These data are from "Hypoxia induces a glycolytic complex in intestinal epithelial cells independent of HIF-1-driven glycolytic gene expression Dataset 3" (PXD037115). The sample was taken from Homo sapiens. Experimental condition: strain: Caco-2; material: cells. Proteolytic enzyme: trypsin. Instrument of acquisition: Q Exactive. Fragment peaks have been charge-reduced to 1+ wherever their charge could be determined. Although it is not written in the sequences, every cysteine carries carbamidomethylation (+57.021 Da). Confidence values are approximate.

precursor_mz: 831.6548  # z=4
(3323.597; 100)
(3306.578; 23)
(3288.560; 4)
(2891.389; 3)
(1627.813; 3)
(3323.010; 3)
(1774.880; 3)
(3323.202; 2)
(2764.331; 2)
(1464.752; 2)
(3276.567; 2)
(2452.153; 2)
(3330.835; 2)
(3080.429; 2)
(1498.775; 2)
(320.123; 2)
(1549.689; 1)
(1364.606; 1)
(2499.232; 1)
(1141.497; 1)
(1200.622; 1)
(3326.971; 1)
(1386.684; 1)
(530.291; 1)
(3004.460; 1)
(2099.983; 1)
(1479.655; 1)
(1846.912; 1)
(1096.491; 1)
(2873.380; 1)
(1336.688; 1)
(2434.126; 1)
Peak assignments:
mz,ion
530.291,y(5)
1498.775,y(14)
2764.331,y(26)
2452.153,b(23)
3080.429,b(29)
2434.126,b(23)-H2O
3323.597,precursor
Best match: NGFIQSLKDDPSQSANVLGEAQKLNDSQAPK with an aluminium ion in place of three protons (+23.958 Da); the site is not settled (toss-up)
Observed mass: 3322.590 Da